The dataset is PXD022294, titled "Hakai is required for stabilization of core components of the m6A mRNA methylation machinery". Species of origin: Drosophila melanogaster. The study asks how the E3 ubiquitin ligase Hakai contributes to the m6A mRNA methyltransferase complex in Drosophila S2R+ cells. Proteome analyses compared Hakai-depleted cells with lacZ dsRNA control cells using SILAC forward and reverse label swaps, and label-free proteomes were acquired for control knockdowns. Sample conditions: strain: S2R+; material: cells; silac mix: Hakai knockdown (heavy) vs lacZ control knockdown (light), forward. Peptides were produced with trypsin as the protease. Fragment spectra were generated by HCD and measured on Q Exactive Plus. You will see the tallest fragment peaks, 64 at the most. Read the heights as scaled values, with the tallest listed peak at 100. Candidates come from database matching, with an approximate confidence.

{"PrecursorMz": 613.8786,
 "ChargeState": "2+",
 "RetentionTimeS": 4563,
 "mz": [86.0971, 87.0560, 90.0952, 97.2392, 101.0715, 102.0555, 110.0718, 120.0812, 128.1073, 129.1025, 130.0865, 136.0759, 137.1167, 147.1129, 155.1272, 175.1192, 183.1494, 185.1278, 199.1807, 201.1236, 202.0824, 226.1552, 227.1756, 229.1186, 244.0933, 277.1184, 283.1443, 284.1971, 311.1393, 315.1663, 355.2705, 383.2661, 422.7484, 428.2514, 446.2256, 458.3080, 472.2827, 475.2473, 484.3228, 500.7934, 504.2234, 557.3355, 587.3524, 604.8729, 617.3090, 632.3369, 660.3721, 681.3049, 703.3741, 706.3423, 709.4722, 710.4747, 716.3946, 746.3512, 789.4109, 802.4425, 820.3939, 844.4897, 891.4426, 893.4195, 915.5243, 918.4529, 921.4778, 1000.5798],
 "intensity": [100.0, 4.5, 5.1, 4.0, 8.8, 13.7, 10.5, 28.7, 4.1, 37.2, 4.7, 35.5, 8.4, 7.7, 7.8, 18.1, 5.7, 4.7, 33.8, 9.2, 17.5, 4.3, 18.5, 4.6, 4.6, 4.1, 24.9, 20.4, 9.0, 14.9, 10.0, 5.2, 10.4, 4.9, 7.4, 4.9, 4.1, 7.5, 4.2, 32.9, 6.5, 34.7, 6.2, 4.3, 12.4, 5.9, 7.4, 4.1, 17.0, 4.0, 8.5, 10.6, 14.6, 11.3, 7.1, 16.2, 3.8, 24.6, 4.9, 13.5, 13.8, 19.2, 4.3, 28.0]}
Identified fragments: 175.1192 y1 +R, 458.3080 y4 +GLL, 587.3524 y5 +E, 716.3946 y6 +E, 844.4897 y7 +K, 422.7484 y7(2+), 472.2827 y8(2+) +V, 1000.5798 y9 +G, 500.7934 y9(2+), 557.3355 y10(2+) +L, 227.1756 b2 +IL, 284.1971 b3 +G, 383.2661 b4 +V, 199.1807 a2, 355.2705 a4, 604.8729 precursor-18(2+), 86.0971 L/I immonium, 102.0555 E immonium
Call: ILGVKEEGLLR [99%]
PTMs: none; Theoretical neutral mass: 1225.7394 Da; Explained intensity: 45%; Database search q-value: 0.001; Measured neutral mass: 1225.743 Da